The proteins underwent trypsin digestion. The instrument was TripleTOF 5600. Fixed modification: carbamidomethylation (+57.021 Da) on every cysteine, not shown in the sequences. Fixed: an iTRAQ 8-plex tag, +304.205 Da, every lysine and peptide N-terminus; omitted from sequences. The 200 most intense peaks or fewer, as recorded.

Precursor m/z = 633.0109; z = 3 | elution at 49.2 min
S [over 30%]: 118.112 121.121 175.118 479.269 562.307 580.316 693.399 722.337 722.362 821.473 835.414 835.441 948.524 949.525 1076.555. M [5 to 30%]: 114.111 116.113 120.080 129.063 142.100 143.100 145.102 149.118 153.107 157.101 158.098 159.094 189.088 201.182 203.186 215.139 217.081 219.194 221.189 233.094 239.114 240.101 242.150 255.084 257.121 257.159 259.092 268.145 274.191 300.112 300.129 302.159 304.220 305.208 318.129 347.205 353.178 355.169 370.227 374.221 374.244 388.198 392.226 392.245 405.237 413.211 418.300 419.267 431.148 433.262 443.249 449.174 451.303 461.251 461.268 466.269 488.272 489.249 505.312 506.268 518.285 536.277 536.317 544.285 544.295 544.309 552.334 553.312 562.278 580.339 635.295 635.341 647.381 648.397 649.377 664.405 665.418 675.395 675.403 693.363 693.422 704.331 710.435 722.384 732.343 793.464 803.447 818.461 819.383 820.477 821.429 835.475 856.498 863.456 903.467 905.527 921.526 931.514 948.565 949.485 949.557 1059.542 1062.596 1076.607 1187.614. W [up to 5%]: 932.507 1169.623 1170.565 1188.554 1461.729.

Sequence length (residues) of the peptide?
Peptide length = 14 residues.

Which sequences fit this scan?
SSTLQQLISETMVR
Probability correct: 99%

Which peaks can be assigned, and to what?
y7 835.441, b3 580.316, b4 693.399, tag reporter 118.112, b3-H2O 562.307, y6 722.362, tag reporter 121.121, b6 949.525, y1 175.118, b2 479.269, b5 821.473, y8 948.524, y9 1076.555, y4 506.268, b1 392.245, internal SET 318.129, tag reporter 114.111, b7 1062.596, y2-NH3 257.159, y9-NH3 1059.542, tag reporter 116.113, b2-H2O 461.268, y10-NH3 1187.614, b6-H2O 931.514, y2 274.191, b5-H2O 803.447, a6 921.526, b4-H2O 675.395, a3 552.334, y3-NH3 388.198, y6-H2O 704.331, internal LISE 443.249, y4-H2O 488.272, y4-NH3 489.249